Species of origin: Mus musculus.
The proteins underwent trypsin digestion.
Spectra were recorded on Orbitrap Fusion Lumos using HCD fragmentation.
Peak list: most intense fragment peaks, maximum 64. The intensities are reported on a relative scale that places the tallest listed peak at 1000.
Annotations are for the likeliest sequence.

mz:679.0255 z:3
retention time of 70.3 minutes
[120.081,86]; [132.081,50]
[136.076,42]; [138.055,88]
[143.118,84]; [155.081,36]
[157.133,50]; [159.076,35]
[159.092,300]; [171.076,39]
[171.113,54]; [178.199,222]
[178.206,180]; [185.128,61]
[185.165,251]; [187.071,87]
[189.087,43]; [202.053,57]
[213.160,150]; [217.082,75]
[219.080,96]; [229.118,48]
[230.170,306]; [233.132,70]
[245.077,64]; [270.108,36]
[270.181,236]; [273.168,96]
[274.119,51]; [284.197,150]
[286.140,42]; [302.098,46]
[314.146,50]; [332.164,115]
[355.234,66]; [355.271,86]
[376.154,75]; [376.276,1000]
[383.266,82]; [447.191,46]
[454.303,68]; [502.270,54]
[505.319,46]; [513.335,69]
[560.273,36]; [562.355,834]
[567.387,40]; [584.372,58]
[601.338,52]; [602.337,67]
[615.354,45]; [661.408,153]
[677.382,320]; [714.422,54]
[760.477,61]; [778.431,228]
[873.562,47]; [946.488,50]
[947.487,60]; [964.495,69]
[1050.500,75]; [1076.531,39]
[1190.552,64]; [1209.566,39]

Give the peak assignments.
143.118 = int. LG-CO, 157.133 = int. LA-CO, 159.076 = int. EG-CO, 159.092 = imm W, 171.113 = int. LG, 185.128 = int. LA, 185.165 = a2, 187.071 = int. EG, 189.087 = int. TD-CO, 213.160 = b2, 217.082 = int. TD, 219.080 = int. AM[Oxidation], 229.118 = int. ID, 230.170 = cleaved tag, 245.077 = int. DE, 270.181 = b3, 273.168 = y2-NH3^2, 284.197 = int. LGI, 302.098 = int. DEG, 332.164 = int. LAM[Oxidation], 355.234 = int. GILA, 355.271 = a4, 376.154 = int. M[Oxidation]ID, 376.276 = y1, 383.266 = b4, 447.191 = int. AM[Oxidation]ID, 562.355 = y2, 567.387 = b6, 677.382 = y3, 714.422 = b7, 778.431 = y4, 946.488 = y6-H2O, 964.495 = y6, 1190.552 = y8-H2O

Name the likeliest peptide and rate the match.
VLGILAM[Oxidation]IDEGETDWK[TMT6plex] (very strong)

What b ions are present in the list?
b2, b3, b4, b6 and b7.

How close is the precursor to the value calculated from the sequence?
m/z calculated: 679.0255. Resulting error: 0.0 ppm.